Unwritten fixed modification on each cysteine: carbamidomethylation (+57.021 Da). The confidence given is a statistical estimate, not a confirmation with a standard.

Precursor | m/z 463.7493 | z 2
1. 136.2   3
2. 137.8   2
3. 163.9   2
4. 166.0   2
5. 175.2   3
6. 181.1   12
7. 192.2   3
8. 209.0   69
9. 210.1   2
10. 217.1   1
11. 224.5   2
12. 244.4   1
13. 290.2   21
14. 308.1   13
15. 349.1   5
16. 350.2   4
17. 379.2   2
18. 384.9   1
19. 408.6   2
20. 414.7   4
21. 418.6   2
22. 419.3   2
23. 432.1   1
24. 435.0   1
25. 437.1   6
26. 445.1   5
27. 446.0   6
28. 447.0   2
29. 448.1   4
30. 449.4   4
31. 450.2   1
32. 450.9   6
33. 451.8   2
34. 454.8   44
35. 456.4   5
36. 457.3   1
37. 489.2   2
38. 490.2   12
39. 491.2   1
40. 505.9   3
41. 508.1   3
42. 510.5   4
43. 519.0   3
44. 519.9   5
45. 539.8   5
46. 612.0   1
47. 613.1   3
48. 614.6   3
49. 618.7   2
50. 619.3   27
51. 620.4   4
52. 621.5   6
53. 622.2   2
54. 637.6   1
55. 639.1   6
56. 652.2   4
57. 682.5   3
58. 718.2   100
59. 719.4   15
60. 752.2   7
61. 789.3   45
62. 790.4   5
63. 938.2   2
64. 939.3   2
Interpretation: HAVEAMIR 99%
PTMs: none
Elemental formula: C39H67N13O11S
Precursor mass error: +4.0 ppm
Bond coverage: 7 of 7
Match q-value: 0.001
Protein: Aconitate hydratase (C8U37_101223, A0A2T5IRD3)
Residues: 600-607
Measured neutral mass: 925.484 Da
Residues the ladder does not order: none
Fragment annotation:
490.2,y4
619.3,y5
718.2,y6
789.3,y7
209.0,b2
308.1,b3
437.1,b4
508.1,b5
639.1,b6
752.2,b7
290.2,b3-H2O
181.1,a2
454.8,p-H2O++
491.2,y4 iso1
620.4,y5 iso1
719.4,y6 iso1
790.4,y7 iso1

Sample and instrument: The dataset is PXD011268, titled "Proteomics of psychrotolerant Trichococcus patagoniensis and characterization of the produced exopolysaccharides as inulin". The sample was taken from Trichococcus patagoniensis. The study examines cold adaptation in the psychrotolerant bacterium Trichococcus patagoniensis, which grows best at 30 °C but can grow below 0 °C and produces exopolysaccharide in the cold. Proteomes of cells grown at 0 °C and 30 °C were compared in quadruplicate cultures. Each sample was split into 4 gel slices, and the exopolysaccharide was characterised. The sample: strain: DSM 18806T; material: cells; treatment: growth at 0 °C; extract: French press lysate, in-gel tryptic digest; fraction: gel slice a. Protein cleavage by trypsin. Run on LTQ Orbitrap, fragmented with CID. Fragment m/z values are accurate only to about 0.5.